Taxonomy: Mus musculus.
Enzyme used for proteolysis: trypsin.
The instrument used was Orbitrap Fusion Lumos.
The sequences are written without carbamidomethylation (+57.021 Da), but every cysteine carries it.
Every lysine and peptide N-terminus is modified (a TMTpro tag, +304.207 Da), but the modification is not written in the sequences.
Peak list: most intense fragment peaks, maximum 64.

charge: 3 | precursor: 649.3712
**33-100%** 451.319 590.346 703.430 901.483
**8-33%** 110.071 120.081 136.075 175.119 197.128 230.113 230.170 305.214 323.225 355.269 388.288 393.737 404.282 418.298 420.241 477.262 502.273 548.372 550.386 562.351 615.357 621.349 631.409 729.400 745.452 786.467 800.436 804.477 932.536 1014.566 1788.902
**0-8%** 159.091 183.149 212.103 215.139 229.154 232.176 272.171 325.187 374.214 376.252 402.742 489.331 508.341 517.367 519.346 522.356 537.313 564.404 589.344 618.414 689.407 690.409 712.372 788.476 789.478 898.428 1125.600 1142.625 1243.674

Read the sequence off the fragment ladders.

The precursor ion at m/z 649.3712 carries charge 3+, so its neutral mass is 1945.092 Da.

y ladder as read from the C-terminus, with water plus a proton (19.018) as the base:
y1 175.119: +156.101 = R
y3 374.214: +199.095 = possibly A + Q
y4 502.273: +128.059 = Q
y5 615.357: +113.084 = L/I
y6 729.400: +114.043 = N
y7 800.436: +71.036 = A
y8 901.483: +101.047 = T
y9 1014.566: +113.083 = L/I
y10 1142.625: +128.059 = Q
y11 1243.674: +101.049 = T
Taking the last y ion from MH+ leaves 702.43 = an unassigned stretch

b series, read from the N-terminus, beginning at a proton (1.007):
b1 420.241: +419.234 = D with the terminal +304.21
b2 477.262: +57.021 = G
b3 590.346: +113.084 = L/I
b4 703.430: +113.084 = L/I
b5 804.477: +101.047 = T
b6 932.536: +128.059 = Q

Sequence with mass gaps: DGLLTQLTANLQ{199.095}R. L = Leu or Ile.

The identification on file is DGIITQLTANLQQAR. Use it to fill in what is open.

Gap 199.095 -> QA (199.096)
Peptide mass: 1945.092 Da (calculated).

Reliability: 0.99
Fragment matches:
175.12  y1
197.13  internal IT-18
212.10  internal TQ-18
215.14  internal IT
230.11  internal TQ
305.21  cleaved tag
374.21  y3
420.24  b1
477.26  b2
502.27  y4
562.35  a3
590.35  b3
615.36  y5
703.43  b4
712.37  y6-17
729.40  y6
786.47  b5-18
800.44  y7
804.48  b5
901.48  y8
932.54  b6
1014.57  y9
1125.60  y10-17
1142.63  y10
1243.67  y11